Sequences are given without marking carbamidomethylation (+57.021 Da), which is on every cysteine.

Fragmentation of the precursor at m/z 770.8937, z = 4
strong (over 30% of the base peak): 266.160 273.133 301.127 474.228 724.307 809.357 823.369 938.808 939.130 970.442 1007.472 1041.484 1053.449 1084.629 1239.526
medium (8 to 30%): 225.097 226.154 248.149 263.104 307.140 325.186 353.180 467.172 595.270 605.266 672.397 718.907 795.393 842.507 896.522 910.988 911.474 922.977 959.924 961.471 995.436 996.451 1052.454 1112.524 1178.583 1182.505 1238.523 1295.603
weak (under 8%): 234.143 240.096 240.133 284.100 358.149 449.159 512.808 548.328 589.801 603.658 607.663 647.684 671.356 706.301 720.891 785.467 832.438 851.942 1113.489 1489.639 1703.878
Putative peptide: HKPKATKEQLKAVMDDFAAFVEKCCK picked at isotope +1
ID confidence: 90%
Lower-ranked matches: none found
Modifications: only the fixed ones
Elemental formula: C135H219N37O39S3
Monoisotopic mass: 3078.5453 Da
Explained intensity: 34%
Bond coverage: 11 of 25
Protein match: Albumin (ALB, P02768)
Residues: 559-584
Protein's organism: Homo sapiens
Neutral mass: 3079.546 Da (M+1 peak)
Ion assignments: b2-18 at 248.149; b2 at 266.160; y2 at 307.140; y3-18 at 449.159; y3 at 467.172; y4 at 595.270; b16(3+) at 607.663; b12-17(2+) at 672.397; y5-18 at 706.301; y5 at 724.307; y6 at 823.369; b16(2+) at 910.988; y24(3+) at 938.808; y7 at 970.442; y17-18(2+) at 1007.472; y8 at 1041.484; y9 at 1112.524; y12 at 1489.639
Further peaks fit a co-eluting peptide: NWGEGWGFMPSDR [z=2] - b2 at 301.127; b3 at 358.149; y4 at 474.228; y5 at 605.266; y7 at 809.357; y8 at 995.436; y9 at 1052.454; y11 at 1238.523

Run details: Sampled organism(s): Homo sapiens. Conditions of this sample: material: urine; method: MStern blot, Q Exactive, 75 min gradient, DDA. Protein cleavage by trypsin. Fragmented by HCD.